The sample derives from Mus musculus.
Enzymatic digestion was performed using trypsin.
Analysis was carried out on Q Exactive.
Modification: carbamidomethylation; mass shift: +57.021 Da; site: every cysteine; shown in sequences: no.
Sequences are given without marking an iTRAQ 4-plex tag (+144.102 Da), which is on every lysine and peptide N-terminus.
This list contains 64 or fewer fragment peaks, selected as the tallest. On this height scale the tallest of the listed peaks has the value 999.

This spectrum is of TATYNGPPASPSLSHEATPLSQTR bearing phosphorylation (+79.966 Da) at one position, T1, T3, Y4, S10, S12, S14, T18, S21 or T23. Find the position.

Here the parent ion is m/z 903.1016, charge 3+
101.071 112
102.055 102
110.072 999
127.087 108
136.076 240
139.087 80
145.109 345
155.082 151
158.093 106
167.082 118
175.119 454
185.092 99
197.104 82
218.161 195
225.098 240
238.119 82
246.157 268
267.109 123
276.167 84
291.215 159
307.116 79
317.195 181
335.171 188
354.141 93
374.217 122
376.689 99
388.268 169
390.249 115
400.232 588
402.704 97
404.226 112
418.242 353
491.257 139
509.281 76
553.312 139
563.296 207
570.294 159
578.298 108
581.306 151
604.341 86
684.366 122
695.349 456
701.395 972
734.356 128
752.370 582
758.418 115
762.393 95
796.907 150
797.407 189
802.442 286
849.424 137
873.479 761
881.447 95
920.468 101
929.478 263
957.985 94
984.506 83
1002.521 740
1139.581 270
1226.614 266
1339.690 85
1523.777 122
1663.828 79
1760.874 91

Result: site S10, TATYNGPPAS[+79.9663]PSLSHEATPLSQTR. A fit to y14^2 at 762.393 and y14 at 1523.777 is obtained with S10 and not with S12. Agreement with y14^2 at 762.393, y11 at 1226.614 and y14 at 1523.777 is found for S10 but not for S14. It is S10, and not Y4, that fits b4 at 581.306, b5 at 695.349 and b6 at 752.370.

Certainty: secure, 99%
Peak annotations:
| m/z | ion |
|---|---|
| 110.072 | immonium H |
| 701.395 | y6 |
| 873.479 | y8 |
| 1002.521 | y9 |
| 400.232 | b3-18 |
| 752.370 | b6 |
| 695.349 | b5 |
| 175.119 | y1 |
| 418.242 | b3 |
| 145.109 | intact tag |
| 802.442 | y7 |
| 1139.581 | y10 |
| 246.157 | b1 |
| 1226.614 | y11 |
| 929.478 | y18-98^2 |
| 136.076 | immonium Y |
| 225.098 | internal-SH |
| 563.296 | b4-18 |
| 218.161 | a1 |
| 797.407 | y15-98^2 isotope |
| 317.195 | b2 |
| 570.294 | y10^2 |
| 155.082 | internal-GP |
| 581.306 | b4 |
| 796.907 | y15-98^2 |
| 491.257 | y4 |
| 553.312 | a4 |
| 849.424 | b7 |
| 734.356 | b6-18 |
| 267.109 | internal-HE |
| 1523.777 | y14 |
| 684.366 | y6-17 |
| 167.082 | internal-PS-18 |
| 390.249 | a3 |
| 101.071 | immonium Q |
| 404.226 | y3 |
| 127.087 | internal-GP-28 |
| 158.093 | y1-17 |
| 102.055 | immonium E |
| 185.092 | internal-PS |
| 762.393 | y14^2 |
| 957.985 | y19-98^2 |
| 354.141 | internal-SHE |
| 604.341 | y5 |
| 1339.690 | y12 |
| 276.167 | y2 |
| 984.506 | y9-18 |
| 197.104 | internal-SH-28 |
| 1663.828 | y16-98 |